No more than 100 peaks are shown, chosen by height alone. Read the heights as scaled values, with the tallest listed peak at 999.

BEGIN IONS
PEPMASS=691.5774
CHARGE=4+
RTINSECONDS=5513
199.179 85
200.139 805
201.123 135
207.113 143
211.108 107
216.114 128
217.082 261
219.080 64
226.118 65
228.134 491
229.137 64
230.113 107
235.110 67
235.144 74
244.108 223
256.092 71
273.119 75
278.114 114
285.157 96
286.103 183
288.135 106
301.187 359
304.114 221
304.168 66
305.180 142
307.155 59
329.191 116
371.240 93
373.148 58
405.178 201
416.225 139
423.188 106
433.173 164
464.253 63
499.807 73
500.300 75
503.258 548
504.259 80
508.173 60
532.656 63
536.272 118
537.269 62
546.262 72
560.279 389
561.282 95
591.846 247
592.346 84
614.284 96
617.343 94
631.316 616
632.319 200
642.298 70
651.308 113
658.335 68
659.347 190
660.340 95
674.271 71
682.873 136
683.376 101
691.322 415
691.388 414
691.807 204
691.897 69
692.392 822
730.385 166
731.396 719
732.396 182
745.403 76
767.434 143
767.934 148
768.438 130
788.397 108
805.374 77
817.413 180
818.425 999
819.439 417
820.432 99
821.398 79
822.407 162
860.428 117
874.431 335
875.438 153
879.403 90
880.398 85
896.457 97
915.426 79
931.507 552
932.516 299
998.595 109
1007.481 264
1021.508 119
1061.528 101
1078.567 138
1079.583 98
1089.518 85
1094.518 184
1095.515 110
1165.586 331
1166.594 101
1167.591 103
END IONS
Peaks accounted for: 329.191 (y3 +GPR), 416.225 (y4 +S), 503.258 (y5 +S), 631.316 (y6 +Q), 730.385 (y7 +V), 817.413 (y8 +S), 874.431 (y9 +G), 1021.508 (y10 +F), 228.134 (b2 +NL), 285.157 (b3 +G), 614.284 (y6-NH3), 307.155 (y6-H2O^2), 546.262 (y11-NH3^2), 211.108 (b2-NH3), 200.139 (a2), 373.148 (int GWE), 683.376 (int PKKEEA), 229.137 (b2 13C), 504.259 (y5 13C), 632.319 (y6 13C), 875.438 (y9 13C)
Proposed sequence: NLGWEDEEPKKEEASFGSVQSSGPR - 90%
Mods: none
Calculated mass: 2762.2784 Da
Error: +0.8 ppm
Share of listed intensity explained: 25%
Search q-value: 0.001
Measured neutral mass: 2762.280 Da

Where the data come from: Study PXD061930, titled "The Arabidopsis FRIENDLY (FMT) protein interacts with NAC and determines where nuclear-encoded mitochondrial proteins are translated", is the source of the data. Sampled organism(s): Arabidopsis thaliana. Sample details: material: seedlings; time: 8 days growth, 6 h biotin labelling; medium: liquid medium; extract: streptavidin-purified biotinylated proteins, on-bead trypsin digest. The protease used was trypsin. Measured on Q Exactive Plus.